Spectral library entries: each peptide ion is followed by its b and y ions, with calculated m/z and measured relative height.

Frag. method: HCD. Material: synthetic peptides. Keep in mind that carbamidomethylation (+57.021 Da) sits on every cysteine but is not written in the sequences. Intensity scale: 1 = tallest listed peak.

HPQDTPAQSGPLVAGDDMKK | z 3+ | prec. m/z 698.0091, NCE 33
- 147.113 = 0.090 (y1)
- 235.119 = 0.200 (b2)
- 275.208 = 0.070 (y2)
- 290.130 = 0.030 (b5²⁺)
- 338.656 = 0.210 (b6²⁺)
- 374.175 = 0.150 (b7²⁺)
- 382.684 = 0.060 (y7²⁺)
- 406.248 = 0.130 (y3)
- 432.218 = 0.050 (y8²⁺)
- 438.204 = 0.110 (b8²⁺)
- 478.204 = 0.050 (b4)
- 481.720 = 0.050 (b9²⁺)
- 510.231 = 0.080 (b10²⁺)
- 521.275 = 0.130 (y4)
- 537.287 = 0.250 (y10²⁺)
- 558.757 = 0.110 (b11²⁺)
- 565.797 = 0.090 (y11²⁺)
- 579.252 = 0.430 (b5)
- 609.313 = 0.040 (y12²⁺)
- 636.302 = 0.060 (y5)
- 664.833 = 0.060 (b13²⁺)
- 676.305 = 0.010 (b6)
- 693.324 = 0.490 (y6)
- 747.342 = 0.410 (b7)
- 757.388 = 0.040 (y15²⁺)
- 764.361 = 1.000 (y7)
- 863.429 = 0.660 (y8)
- 865.425 = 0.060 (y17²⁺)
- 875.401 = 0.190 (b8)
- 929.454 = 0.020 (y18²⁺)
- 962.433 = 0.120 (b9)
- 973.457 = 0.030 (b19²⁺)
- 976.513 = 0.170 (y9)
- 977.981 = 0.020 (y19²⁺)
- 1019.454 = 0.540 (b10)
- 1073.566 = 0.380 (y10)
- 1130.587 = 0.160 (y11)
- 1217.620 = 0.230 (y12)
- 1229.591 = 0.040 (b12)
- 1328.659 = 0.020 (b13)

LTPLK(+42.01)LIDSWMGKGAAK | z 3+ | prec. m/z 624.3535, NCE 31
- 147.113 = 0.081 (y1)
- 215.139 = 0.230 (b2)
- 331.686 = 0.081 (y7²⁺)
- 346.208 = 0.068 (y4)
- 424.726 = 0.041 (y8²⁺)
- 468.242 = 0.149 (y9²⁺)
- 512.308 = 0.041 (b9²⁺)
- 525.755 = 0.054 (y10²⁺)
- 531.325 = 0.324 (y6)
- 582.298 = 0.068 (y11²⁺)
- 638.840 = 0.162 (y12²⁺)
- 662.365 = 0.243 (y7)
- 723.892 = 0.405 (y13²⁺)
- 780.434 = 0.230 (y14²⁺)
- 828.961 = 1.000 (y15²⁺)
- 848.445 = 0.054 (y8)
- 879.485 = 0.041 (y16²⁺)
- 935.477 = 0.135 (y9)
- 1050.504 = 0.176 (y10)
- 1163.588 = 0.203 (y11)
- 1276.672 = 0.122 (y12)

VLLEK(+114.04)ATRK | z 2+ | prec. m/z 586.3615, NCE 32
- 147.113 = 0.130 (y1)
- 213.160 = 0.600 (b2)
- 303.214 = 0.050 (y2)
- 404.262 = 0.140 (y3)
- 423.743 = 0.070 (y6²⁺)
- 455.286 = 0.060 (b4)
- 475.299 = 0.300 (y4)
- 480.285 = 0.800 (y7²⁺)
- 513.309 = 0.060 (b8²⁺)
- 536.827 = 0.540 (y8²⁺)
- 717.437 = 0.350 (y5)
- 846.479 = 0.680 (y6)
- 959.563 = 1.000 (y7)
- 1025.610 = 0.090 (b8)
- 1072.647 = 0.090 (y8)

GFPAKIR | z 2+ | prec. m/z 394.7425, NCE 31
- 175.119 = 0.090 (y1)
- 205.097 = 0.060 (b2)
- 244.171 = 0.010 (y4²⁺)
- 288.203 = 0.050 (y2)
- 292.698 = 1.000 (y5²⁺)
- 366.232 = 0.010 (y6²⁺)
- 416.298 = 0.230 (y3)
- 487.335 = 0.430 (y4)
- 584.388 = 0.800 (y5)